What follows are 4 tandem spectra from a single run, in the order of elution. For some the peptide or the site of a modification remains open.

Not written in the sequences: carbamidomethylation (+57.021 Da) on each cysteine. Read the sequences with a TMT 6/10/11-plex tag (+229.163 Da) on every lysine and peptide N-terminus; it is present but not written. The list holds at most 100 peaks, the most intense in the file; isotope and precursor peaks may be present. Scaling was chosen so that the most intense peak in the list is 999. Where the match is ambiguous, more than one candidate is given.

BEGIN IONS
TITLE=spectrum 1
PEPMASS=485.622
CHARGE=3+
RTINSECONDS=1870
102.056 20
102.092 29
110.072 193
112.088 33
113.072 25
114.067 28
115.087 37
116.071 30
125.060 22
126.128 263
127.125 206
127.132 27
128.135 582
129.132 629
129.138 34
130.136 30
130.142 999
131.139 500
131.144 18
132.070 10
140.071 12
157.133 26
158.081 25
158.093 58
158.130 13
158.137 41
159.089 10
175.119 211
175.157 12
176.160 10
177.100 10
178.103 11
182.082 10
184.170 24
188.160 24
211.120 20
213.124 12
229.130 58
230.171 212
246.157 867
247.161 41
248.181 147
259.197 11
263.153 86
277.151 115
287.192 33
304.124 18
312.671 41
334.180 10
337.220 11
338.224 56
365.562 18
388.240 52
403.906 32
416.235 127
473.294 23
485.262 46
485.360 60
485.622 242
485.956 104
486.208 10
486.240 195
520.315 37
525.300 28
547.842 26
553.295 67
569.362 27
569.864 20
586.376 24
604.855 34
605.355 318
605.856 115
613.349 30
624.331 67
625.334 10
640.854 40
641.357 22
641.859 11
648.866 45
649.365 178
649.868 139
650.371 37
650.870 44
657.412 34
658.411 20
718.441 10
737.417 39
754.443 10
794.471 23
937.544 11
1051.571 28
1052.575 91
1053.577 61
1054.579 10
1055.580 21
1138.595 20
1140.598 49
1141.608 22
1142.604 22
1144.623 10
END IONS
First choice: GEHAIKDAR (prob. 0.50); or GEHALKDAR (prob. 0.50)
Peak identities, assuming the first:
mz,ion
102.056,E immonium
110.072,H immonium
112.088,R-NH3 immonium
126.128,tag reporter
127.125,tag reporter
127.132,tag reporter
128.135,tag reporter
129.132,tag reporter
129.138,tag reporter
130.136,tag reporter
130.142,tag reporter
131.139,tag reporter
131.144,tag reporter
158.093,y1-NH3
175.119,y1
229.130,y2-NH3
230.171,intact tag
246.157,y2
247.161,y2 isotope
259.197,a1
277.151,b3 2+
287.192,b1
312.671,b4 2+
388.240,a2
416.235,b2
473.294,int KD
485.622,precursor 3+
485.956,precursor 3+ isotope
520.315,y7 2+
525.300,a3
547.842,b6 2+
553.295,b3
586.376,int IKD
605.355,b7 2+
605.856,b7 2+ isotope
624.331,b4
625.334,b4 isotope
657.412,int AIKD
658.411,int AIKD isotope
718.441,y4
737.417,b5

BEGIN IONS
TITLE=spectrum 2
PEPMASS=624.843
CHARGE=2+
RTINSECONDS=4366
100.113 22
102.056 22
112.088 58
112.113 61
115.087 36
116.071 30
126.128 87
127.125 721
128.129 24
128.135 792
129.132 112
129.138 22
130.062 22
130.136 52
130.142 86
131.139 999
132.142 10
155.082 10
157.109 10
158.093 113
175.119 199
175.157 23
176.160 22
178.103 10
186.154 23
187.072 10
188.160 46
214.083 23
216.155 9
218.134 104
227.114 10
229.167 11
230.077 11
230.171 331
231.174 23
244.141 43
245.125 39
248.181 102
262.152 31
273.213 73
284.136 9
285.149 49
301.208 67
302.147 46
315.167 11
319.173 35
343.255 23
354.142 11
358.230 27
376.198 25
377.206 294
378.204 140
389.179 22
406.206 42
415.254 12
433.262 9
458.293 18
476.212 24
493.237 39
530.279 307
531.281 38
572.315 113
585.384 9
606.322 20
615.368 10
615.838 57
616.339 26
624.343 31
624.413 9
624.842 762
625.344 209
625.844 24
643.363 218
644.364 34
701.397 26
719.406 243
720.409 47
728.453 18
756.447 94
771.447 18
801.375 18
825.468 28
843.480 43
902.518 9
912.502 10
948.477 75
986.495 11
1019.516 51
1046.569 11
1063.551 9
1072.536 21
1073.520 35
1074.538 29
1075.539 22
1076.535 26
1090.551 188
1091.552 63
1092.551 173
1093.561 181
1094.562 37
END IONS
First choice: AGGDLLSSGSR (prob. 0.99)
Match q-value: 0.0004; Protein: Keratin, type II cuticular Hb4 (Krt84, Q99M73); Location: 542-552; Order not fixed by the main ion series: none
Peak identities:
mz,ion
112.088,R-NH3 immonium
126.128,tag reporter
127.125,tag reporter
128.129,tag reporter
128.135,tag reporter
129.132,tag reporter
129.138,tag reporter
130.136,tag reporter
130.142,tag reporter
131.139,tag reporter
132.142,tag reporter isotope
157.109,y1-H2O
158.093,y1-NH3
175.119,y1
230.077,int GGD
230.171,intact tag
231.174,intact tag isotope
244.141,y2-H2O
245.125,y2-NH3
262.152,y2
273.213,a1
301.208,b1
302.147,y3-NH3
319.173,y3
358.230,b2
389.179,y4-NH3
406.206,y4
415.254,b3
476.212,y5-NH3
493.237,y5
530.279,b4
531.281,b4 isotope
606.322,y6
615.368,a5
615.838,precursor-H2O 2+
616.339,precursor-H2O 2+ isotope
624.842,precursor 2+
625.344,precursor 2+ isotope
625.844,precursor 2+ 2nd isotope
643.363,b5
644.364,b5 isotope
701.397,y7-H2O
719.406,y7
720.409,y7 isotope
728.453,a6
756.447,b6
825.468,b7-H2O
843.480,b7
912.502,b8-H2O
948.477,y10

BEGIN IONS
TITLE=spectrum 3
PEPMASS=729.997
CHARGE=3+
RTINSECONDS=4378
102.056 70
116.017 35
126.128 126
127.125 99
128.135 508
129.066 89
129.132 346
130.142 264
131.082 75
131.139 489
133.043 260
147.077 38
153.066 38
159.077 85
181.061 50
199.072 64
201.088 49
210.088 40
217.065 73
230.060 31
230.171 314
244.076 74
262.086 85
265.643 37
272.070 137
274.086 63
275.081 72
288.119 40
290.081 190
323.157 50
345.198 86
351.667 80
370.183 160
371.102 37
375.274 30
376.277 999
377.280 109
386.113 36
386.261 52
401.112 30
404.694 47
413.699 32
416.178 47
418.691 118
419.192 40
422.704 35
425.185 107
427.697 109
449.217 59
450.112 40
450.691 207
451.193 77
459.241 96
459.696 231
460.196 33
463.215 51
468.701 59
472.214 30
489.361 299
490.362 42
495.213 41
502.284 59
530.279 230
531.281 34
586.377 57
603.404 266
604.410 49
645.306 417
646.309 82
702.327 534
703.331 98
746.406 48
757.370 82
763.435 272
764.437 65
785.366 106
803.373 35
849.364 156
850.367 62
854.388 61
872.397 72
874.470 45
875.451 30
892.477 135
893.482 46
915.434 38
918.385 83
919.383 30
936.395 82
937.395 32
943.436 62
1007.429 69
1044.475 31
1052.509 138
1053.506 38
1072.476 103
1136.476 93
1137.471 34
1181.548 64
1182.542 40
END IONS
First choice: DGGADGM[Oxidation]SAECECNIK (prob. 0.99)
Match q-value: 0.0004; Protein: Desmoglein-1 (DSG1, Q02413); Location: 243-258; Order not fixed by the main ion series: none
Peak identities:
mz,ion
102.056,E immonium
126.128,tag reporter
127.125,tag reporter
128.135,tag reporter
129.066,int GA
129.132,tag reporter
130.142,tag reporter
131.082,int SA-CO
131.139,tag reporter
133.043,C(cam) immonium
159.077,int SA
201.088,int AE
230.171,intact tag
262.086,int EC-CO
272.070,int EC-H2O
275.081,int CN
288.119,int SAE
290.081,int EC
345.198,b1
376.277,y1
377.280,y1 isotope
450.112,int CEC
459.241,b3
489.361,y2
490.362,y2 isotope
502.284,a4
530.279,b4
531.281,b4 isotope
586.377,y3-NH3
603.404,y3
604.410,y3 isotope
645.306,b5
646.309,b5 isotope
702.327,b6
703.331,b6 isotope
746.406,y4-NH3
763.435,y4
764.437,y4 isotope
785.366,b7-CH4SO
849.364,b7
850.367,b7 isotope
872.397,b8-CH4SO
874.470,y5-H2O
875.451,y5-NH3
892.477,y5
893.482,y5 isotope
918.385,b8-H2O
919.383,b8-H2O isotope
936.395,b8
937.395,b8 isotope
943.436,b9-CH4SO
1007.429,b9
1052.509,y6
1053.506,y6 isotope
1072.476,b10-CH4SO
1136.476,b10
1137.471,b10 isotope
1181.548,y7
1182.542,y7 isotope

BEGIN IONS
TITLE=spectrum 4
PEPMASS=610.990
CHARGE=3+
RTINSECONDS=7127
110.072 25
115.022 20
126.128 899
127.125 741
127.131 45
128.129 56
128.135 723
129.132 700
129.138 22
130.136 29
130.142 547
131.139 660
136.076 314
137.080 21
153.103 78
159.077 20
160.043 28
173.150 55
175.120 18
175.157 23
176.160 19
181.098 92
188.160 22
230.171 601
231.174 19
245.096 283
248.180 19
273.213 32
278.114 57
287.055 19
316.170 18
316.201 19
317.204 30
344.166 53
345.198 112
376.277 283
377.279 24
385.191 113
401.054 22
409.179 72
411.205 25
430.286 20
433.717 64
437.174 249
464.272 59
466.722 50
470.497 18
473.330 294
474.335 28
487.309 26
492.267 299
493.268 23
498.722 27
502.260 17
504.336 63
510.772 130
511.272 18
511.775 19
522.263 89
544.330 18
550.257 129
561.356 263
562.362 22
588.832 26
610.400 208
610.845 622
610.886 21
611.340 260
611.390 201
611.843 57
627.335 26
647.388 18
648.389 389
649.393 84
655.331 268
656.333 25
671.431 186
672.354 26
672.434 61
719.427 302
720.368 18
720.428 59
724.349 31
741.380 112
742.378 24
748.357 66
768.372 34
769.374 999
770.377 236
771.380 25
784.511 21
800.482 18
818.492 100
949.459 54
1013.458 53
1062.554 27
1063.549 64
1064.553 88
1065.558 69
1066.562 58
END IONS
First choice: DFYNPM[Oxidation]VASGQK (prob. 0.99)
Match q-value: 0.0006; Protein: Claudin-4 (Cldn4, O35054); Location: 146-157; Order not fixed by the main ion series: P5-M6
Peak identities:
mz,ion
126.128,tag reporter
127.125,tag reporter
127.131,tag reporter
128.129,tag reporter
128.135,tag reporter
129.132,tag reporter
129.138,tag reporter
130.136,tag reporter
130.142,tag reporter
131.139,tag reporter
136.076,Y immonium
137.080,Y immonium isotope
159.077,int AS
230.171,intact tag
231.174,intact tag isotope
245.096,int PM[Oxidation]
278.114,int YN
317.204,a1
344.166,int PM[Oxidation]V
345.198,b1
376.277,y1
377.279,y1 isotope
464.272,a2
487.309,y2-NH3
492.267,b2
493.268,b2 isotope
504.336,y2
544.330,y3-NH3
561.356,y3
562.362,y3 isotope
627.335,a3
648.389,y4
649.393,y4 isotope
655.331,b3
656.333,b3 isotope
719.427,y5
720.428,y5 isotope
741.380,a4
742.378,a4 isotope
769.374,b4
770.377,b4 isotope
771.380,b4 2nd isotope
800.482,y6-H2O
818.492,y6
949.459,b6-CH4SO
1013.458,b6

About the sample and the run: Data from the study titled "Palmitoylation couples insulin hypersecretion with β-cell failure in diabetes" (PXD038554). The biological source of the sample is Mus musculus. Sample conditions: material: pancreatic islets; extract: acyl-RAC palmitoylated protein enrichment. Enzyme used for proteolysis: trypsin. Spectra were acquired on Q Exactive HF.